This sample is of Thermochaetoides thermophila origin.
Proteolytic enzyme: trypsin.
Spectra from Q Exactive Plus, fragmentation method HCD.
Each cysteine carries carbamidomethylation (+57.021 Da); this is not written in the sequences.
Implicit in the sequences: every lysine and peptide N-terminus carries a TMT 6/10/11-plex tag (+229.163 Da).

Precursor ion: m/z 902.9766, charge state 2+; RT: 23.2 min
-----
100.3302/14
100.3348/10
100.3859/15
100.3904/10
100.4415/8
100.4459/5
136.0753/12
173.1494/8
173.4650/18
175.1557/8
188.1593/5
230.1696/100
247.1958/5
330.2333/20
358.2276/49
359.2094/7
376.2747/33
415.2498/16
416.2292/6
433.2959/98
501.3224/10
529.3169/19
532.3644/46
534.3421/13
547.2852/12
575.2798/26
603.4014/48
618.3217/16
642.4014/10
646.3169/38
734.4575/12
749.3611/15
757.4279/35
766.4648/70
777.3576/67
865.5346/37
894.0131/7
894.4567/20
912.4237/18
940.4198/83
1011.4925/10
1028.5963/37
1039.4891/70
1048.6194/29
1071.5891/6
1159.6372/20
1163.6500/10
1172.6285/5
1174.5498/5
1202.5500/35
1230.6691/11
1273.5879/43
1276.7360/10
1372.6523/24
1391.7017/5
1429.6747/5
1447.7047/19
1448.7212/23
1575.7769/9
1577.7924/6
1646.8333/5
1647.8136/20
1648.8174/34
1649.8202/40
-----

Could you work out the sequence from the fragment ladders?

Since the precursor at m/z 902.9766 has charge 2+, its neutral mass is 1803.939 Da.

y-ion ladder, read starting at the C-terminus, from H2O plus a proton (19.018):
y1 376.2747: +357.2569 = K(+229.16)
y2 433.2959: +57.0212 = G
y3 532.3644: +99.0685 = V
y4 603.4014: +71.0370 = A
y5 766.4648: +163.0634 = Y
y6 865.5346: +99.0698 = V
y7 1028.5963: +163.0617 = Y
y8 1159.6372: +131.0409 = M
y9 1230.6691: +71.0319 = A
Taking the last y ion from MH+ leaves 574.28 = an unresolved gap

Reading the b ions from the N-terminus, with a proton (1.007) as the start:
b1 358.2276: +357.2203 = Q with the terminal +229.16
b2 415.2498: +57.0222 = G
b3 575.2798: +160.0300 = C(+57.02)
b4 646.3169: +71.0371 = A
b5 777.3576: +131.0407 = M
b6 940.4198: +163.0622 = Y
b7 1039.4891: +99.0693 = V
b8 1202.5500: +163.0609 = Y
b9 1273.5879: +71.0379 = A
b10 1372.6523: +99.0644 = V
b11 1429.6747: +57.0224 = G
MH+ less water exceeds the last b ion by 357.26, corresponding to K(+229.16)

Matched to QGCAMYVYAVGK, 1803.942 Da calc.

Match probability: 0.99
Fragment annotation: y1 376.2747 | y2 433.2959 | y3 532.3644 | y4 603.4014 | y5 766.4648 | y6 865.5346 | y7 1028.5963 | y8 1159.6372 | y9 1230.6691 | b1 358.2276 | b2 415.2498 | b3 575.2798 | b4 646.3169 | b5 777.3576 | b6 940.4198 | b7 1039.4891 | b8 1202.5500 | b9 1273.5879 | b10 1372.6523 | b11 1429.6747 | a1 330.2333 | a3 547.2852 | a4 618.3217 | a5 749.3611 | a6 912.4237 | a7 1011.4925 | a8 1174.5498 | parent-17(2+) 894.4567 | Imm-Y 136.0753 | intact tag 230.1696
Likely co-fragmented peptide: EGIIDGSGITVTGK/2 at m/z 903.02, with b3 529.3169 | y3 534.3421 | b4 642.4014 | y5 734.4575 | b5 757.4279 | y9 1048.6194 | b9 1071.5891 | y10 1163.6500 | b10 1172.6285 | y11 1276.7360